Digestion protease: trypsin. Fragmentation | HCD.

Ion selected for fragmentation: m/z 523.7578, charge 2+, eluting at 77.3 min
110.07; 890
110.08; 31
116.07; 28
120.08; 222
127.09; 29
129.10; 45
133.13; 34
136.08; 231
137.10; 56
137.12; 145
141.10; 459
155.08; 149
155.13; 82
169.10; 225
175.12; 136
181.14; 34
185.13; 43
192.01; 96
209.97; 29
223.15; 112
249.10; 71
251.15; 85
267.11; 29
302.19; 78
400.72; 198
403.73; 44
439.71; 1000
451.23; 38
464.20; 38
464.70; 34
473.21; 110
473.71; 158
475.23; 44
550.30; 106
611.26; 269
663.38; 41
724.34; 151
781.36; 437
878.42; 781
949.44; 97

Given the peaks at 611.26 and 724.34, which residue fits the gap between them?
Gap: 113.08 | Match: leucine or isoleucine (L/I) | Residue mass: 113.08

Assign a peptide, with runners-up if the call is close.
PAPGIC[Carbamidomethyl]FER
Conf.: confident
Alternatives: none

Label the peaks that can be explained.
mz,ion
120.08,F immonium
127.09,internal-PG-CO
141.10,a2
155.08,internal-PG
169.10,b2
175.12,y1
439.71,y7^2
451.23,y3
475.23,y8^2
611.26,y4
724.34,y5
781.36,y6
878.42,y7
949.44,y8

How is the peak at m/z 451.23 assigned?
m/z 451.23 is y3: the last 3 residues (FER), charge 1+.

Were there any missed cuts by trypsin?
None present.

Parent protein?
Disintegrin and metalloproteinase domain-containing protein 12 (ADAM12, O43184), residues 543 to 551.

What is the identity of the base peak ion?
m/z 439.71 is identified as y7^2, representing the last 7 residues (PGICFER), charge 2+.